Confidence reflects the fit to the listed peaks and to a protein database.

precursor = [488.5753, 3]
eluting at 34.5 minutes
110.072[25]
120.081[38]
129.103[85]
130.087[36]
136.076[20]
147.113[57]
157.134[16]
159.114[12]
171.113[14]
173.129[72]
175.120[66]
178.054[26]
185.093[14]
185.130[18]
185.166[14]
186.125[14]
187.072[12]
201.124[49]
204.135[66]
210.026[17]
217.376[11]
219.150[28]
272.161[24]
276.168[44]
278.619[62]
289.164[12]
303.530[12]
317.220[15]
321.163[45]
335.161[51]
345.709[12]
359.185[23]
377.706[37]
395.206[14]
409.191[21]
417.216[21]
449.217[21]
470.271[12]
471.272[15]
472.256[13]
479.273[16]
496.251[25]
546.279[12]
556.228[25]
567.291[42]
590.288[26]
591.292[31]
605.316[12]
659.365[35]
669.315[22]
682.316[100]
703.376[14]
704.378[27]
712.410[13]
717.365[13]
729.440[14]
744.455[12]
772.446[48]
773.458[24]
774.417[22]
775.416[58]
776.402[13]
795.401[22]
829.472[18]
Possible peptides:
* DRHM[+15.9949]LIDATYGR - 0.99
PTMs: oxidation on M4
Formula: C61H98N20O20S
Theoretical neutral mass: 1462.6987 Da
Error: +3.7 ppm
Bonds covered: 8 of 11
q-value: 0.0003
Precursor neutral mass: 1462.704 Da
Assignments:
175.120: y1
395.206: y3
496.251: y4
567.291: y5
682.316: y6
795.401: y7
409.191: b3
556.228: b4
278.619: b4++
669.315: b5
335.161: b5++
449.217: b7++
605.316: b5-CH4SO
110.072: imm(H)
136.076: imm(Y)

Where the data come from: The sample was obtained from Cohnella sp. Sample details: strain: 56 VKM B-36720; genome: JAZDQE000000000; material: culture supernatant (secretome); extract: in-gel tryptic digest. Protease: trypsin. Run on Q Exactive HF, fragmented with HCD.